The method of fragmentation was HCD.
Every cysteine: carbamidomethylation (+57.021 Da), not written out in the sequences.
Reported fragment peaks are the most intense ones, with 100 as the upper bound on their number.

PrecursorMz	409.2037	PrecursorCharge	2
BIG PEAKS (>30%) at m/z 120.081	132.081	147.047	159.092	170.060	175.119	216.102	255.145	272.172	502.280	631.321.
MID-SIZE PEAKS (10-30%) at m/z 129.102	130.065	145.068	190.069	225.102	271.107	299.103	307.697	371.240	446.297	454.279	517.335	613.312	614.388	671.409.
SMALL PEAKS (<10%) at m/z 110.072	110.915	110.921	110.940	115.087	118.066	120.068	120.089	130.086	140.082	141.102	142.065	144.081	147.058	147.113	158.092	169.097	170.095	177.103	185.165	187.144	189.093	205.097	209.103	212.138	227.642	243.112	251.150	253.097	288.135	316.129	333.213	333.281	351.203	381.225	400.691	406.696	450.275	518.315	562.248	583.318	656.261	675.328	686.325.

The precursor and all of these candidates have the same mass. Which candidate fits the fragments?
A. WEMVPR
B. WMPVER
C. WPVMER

A = WEMVPR. The number of matched b and y ions is 6 for A, 2 for B and 2 for C.

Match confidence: firm, 99%
Marked peaks: y1-NH3 158.092 | imm. W 159.092 | y1 175.119 | y2-NH3 255.145 | y2 272.172 | a2 288.135 | b2 316.129 | y3 371.240 | precursor-NH3^2 400.691 | y4 502.280 | y5-H2O 613.312 | y5 631.321